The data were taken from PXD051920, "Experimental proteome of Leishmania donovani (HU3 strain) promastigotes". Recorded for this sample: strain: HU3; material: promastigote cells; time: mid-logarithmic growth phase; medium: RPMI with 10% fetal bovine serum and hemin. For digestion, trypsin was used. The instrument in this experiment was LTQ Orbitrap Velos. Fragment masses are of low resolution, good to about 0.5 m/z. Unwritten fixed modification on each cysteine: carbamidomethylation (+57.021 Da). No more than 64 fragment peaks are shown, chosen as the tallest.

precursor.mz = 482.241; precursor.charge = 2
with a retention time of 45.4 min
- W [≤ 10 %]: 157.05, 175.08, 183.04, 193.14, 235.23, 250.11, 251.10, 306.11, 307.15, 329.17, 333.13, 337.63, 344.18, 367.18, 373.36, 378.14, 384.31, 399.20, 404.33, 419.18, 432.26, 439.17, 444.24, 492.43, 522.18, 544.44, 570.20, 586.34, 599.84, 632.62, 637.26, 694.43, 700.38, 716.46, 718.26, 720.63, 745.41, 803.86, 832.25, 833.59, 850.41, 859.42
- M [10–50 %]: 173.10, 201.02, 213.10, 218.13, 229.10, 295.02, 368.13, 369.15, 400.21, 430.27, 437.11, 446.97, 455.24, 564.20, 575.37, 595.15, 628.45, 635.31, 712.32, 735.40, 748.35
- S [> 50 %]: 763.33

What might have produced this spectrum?
TVQAWCAK
Confidence in the match: very high
Other candidates: n/a

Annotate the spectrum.
173.10 -> a2, 183.04 -> b2-H2O, 201.02 -> b2, 218.13 -> y2, 329.17 -> b3, 378.14 -> y3, 400.21 -> b4, 564.20 -> y4, 586.34 -> b5, 635.31 -> y5, 763.33 -> y6